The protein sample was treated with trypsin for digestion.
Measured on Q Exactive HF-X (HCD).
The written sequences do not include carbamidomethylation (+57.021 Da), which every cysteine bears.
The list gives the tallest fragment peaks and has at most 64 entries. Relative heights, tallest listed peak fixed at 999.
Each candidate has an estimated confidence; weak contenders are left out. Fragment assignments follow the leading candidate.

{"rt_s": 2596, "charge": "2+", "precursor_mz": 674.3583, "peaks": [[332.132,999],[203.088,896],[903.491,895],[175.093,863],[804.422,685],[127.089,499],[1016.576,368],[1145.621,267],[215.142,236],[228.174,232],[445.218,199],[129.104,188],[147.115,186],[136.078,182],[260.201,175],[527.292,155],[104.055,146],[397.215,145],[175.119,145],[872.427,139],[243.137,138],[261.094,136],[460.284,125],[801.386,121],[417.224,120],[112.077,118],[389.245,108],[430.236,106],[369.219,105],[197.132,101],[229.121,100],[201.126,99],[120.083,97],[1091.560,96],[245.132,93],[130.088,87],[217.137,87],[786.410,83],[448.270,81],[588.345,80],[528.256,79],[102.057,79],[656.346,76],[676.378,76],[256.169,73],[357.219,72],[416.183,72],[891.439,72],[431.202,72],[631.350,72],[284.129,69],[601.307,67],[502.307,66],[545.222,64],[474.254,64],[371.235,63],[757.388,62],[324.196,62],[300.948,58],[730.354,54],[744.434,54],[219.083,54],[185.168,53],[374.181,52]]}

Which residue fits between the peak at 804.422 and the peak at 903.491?
Subtraction gives 99.069, which matches the residue mass of valine (V) (99.068).

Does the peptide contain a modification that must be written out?
Nope.

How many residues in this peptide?
Peptide length = 12 residues.

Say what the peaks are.
147.115: y1 +K
260.201: y2 +L
389.245: y3 +E
460.284: y4 +A
588.345: y5 +Q
804.422: y7 +ES
903.491: y8 +V
1016.576: y9 +I
1145.621: y10 +E
203.088: b2 +AM
332.132: b3 +E
445.218: b4 +I
129.104: y1-H2O
130.088: y1-NH3
371.235: y3-H2O
786.410: y7-H2O
175.093: a2
417.224: a4
201.126: internal-VE-CO
215.142: internal-EI-CO
229.121: internal-VE
243.137: internal-EI
261.094: internal-ME
374.181: internal-MEI
416.183: internal-ESQA
102.057: imm(E)
104.055: imm(M)

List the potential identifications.
AMEIVESQAELK
Confidence in the match: 99%

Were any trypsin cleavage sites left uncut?
No missed sites.

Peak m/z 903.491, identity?
m/z 903.491 is due to y8, that is, the last 8 residues (VESQAELK), charge 1+.

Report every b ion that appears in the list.
b2, b3 and b4.

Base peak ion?
The signal at m/z 332.132 is annotated b3: the first 3 residues (AME), charge 1+.